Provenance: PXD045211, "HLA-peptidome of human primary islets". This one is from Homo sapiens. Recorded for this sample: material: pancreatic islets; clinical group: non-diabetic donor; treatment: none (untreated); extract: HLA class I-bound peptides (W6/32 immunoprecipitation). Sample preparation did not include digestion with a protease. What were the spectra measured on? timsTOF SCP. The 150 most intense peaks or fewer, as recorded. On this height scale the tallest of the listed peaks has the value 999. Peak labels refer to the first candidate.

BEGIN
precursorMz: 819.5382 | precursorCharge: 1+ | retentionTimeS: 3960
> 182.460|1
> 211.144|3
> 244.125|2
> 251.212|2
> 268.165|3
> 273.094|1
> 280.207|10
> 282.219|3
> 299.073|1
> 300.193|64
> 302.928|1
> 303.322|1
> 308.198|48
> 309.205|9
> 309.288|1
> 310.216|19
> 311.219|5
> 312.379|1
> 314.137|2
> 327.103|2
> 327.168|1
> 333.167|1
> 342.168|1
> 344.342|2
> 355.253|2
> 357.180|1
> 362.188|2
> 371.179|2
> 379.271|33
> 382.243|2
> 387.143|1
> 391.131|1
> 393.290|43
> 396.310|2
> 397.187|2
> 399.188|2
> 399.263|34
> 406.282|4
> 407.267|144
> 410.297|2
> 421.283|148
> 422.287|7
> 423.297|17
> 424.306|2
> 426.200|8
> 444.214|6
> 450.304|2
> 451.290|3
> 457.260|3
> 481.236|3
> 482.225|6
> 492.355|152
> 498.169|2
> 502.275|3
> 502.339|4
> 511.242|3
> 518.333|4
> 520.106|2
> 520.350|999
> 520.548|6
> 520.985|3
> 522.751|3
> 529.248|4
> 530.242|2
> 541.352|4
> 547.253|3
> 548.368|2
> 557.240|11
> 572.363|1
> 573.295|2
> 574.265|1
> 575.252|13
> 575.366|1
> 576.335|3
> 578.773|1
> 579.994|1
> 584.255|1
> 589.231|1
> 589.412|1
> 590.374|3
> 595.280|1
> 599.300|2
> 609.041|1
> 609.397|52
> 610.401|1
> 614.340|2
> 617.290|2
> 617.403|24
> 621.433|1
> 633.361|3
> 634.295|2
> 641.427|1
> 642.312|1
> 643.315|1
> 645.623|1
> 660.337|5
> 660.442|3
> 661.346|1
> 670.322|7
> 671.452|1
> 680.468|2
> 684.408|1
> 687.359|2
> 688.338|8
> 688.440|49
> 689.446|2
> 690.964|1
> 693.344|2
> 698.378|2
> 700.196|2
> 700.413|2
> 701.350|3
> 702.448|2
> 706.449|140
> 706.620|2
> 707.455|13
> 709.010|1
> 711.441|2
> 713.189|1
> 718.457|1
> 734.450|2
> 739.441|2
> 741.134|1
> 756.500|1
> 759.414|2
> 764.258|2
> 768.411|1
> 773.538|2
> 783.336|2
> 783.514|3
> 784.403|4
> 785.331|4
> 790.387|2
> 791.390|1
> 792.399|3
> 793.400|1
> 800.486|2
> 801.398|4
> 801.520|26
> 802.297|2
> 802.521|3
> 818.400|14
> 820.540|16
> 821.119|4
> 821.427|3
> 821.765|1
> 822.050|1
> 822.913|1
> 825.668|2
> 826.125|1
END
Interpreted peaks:
* 211.144 = b2
* 268.165 = internal-VPA
* 280.207 = a3
* 300.193 = y3
* 308.198 = b3
* 309.205 = b3 iso1
* 310.216 = internal-PLV
* 311.219 = internal-PLV iso1
* 393.290 = a4
* 399.263 = y4
* 407.267 = internal-PPLV
* 421.283 = b4
* 422.287 = b4 iso1
* 492.355 = a5
* 502.339 = b5-H2O
* 520.350 = b5
* 589.412 = a6
* 609.397 = y6
* 610.401 = y6 iso1
* 617.403 = b6
* 660.442 = a7
* 688.440 = b7
* 689.446 = b7 iso1
* 706.449 = y7
* 707.455 = y7 iso1
* 801.520 = prec-H2O
* 802.521 = prec-H2O iso1
ID: LPPLVPAI, 0.99
Modifications: none
Elemental formula: C41H70N8O9
Error: +5.3 ppm
Explained intensity: 85%
From protein: Stalled ribosome sensor GCN1 (GCN1, Q92616)
Location: 1363-1370
Protein's organism: Homo sapiens
Order taken from the database: none